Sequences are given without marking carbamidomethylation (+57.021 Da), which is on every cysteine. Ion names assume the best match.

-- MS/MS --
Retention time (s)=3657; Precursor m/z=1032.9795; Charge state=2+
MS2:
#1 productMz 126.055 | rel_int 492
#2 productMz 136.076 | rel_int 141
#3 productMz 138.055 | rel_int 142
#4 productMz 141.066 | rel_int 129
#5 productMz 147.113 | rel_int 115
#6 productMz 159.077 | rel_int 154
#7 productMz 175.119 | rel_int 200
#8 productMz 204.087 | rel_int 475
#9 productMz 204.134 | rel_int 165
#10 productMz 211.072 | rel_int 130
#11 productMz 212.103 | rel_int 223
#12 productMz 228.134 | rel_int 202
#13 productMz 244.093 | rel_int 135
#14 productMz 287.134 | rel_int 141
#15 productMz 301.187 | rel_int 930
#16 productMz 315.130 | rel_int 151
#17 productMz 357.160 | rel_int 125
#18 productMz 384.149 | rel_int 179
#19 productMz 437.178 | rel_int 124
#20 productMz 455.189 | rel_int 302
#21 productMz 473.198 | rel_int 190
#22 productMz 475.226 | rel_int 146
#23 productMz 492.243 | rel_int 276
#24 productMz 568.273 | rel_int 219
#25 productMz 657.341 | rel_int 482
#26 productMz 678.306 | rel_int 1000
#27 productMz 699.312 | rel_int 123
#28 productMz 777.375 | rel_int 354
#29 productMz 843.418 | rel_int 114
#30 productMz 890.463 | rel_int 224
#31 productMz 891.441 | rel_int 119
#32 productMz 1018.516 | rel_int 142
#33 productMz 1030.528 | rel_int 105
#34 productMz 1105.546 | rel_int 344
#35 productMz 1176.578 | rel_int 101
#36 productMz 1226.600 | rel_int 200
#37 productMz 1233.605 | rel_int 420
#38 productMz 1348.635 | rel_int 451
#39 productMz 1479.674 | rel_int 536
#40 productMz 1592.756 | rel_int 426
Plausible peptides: no peptide assigned
Neutral mass: 2063.944 Da

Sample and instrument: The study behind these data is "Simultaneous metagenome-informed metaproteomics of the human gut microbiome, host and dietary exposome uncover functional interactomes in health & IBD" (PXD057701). Organisms in this study: Homo sapiens and Mus musculus. The proteins underwent trypsin digestion. The method of fragmentation was HCD.